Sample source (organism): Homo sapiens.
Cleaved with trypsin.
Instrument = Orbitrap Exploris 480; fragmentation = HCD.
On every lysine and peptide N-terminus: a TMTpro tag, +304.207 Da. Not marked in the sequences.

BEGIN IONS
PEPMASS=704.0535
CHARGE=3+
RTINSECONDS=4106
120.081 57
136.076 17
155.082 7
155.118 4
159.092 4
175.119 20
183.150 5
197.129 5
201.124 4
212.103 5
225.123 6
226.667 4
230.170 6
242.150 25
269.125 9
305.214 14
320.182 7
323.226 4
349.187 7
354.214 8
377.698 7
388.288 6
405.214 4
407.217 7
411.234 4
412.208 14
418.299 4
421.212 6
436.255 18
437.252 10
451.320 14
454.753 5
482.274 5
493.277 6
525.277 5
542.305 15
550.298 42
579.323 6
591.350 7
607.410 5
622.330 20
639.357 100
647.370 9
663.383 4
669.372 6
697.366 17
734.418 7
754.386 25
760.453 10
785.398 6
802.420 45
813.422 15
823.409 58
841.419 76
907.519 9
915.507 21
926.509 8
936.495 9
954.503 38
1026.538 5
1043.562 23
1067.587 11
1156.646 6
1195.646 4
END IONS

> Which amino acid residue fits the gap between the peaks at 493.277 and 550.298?
The interval measures 57.021 and matches glycine (G), residue mass 57.021.

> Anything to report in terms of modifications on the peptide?
None.

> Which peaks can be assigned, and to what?
175.119 is y(1) +R | 542.305 is y(6) | 639.357 is y(7) +P | 320.182 is y(7)++ | 802.420 is y(8) +Y | 915.507 is y(9) +L | 1043.562 is y(10) +Q | 1156.646 is y(11) +I | 436.255 is b(1) +M | 493.277 is b(2) +G | 550.298 is b(3) +G | 697.366 is b(4) +F | 754.386 is b(5) +G | 841.419 is b(6) +S | 954.503 is b(7) +I | 1067.587 is b(8) +I | 1195.646 is b(9) +Q | 354.214 is y(3)-NH3 | 411.234 is y(4)-NH3 | 525.277 is y(6)-NH3 | 622.330 is y(7)-NH3 | 785.398 is y(8)-NH3 | 1026.538 is y(10)-NH3 | 823.409 is b(6)-H2O | 936.495 is b(7)-H2O | 669.372 is a(4) | 813.422 is a(6) | 926.509 is a(7) | 155.082 is internal PG | 197.129 is internal PV | 201.124 is internal SI | 212.103 is internal PGG | 242.150 is internal IQ | 269.125 is internal PGGG | 405.214 is internal QLY | 120.081 is Imm-F | 136.076 is Imm-Y | 305.214 is intact tag

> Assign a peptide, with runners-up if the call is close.
MGGFGSIIQLYPGGGPVR
Certainty: 99%

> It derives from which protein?
tRNA (adenine(58)-N(1))-methyltransferase non-catalytic subunit TRM6 (TRMT6, Q9UJA5), residues 221 to 238.

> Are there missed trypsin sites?
The peptide contains none.

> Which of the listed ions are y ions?
y1, y6, y7, y8, y9, y10 and y11.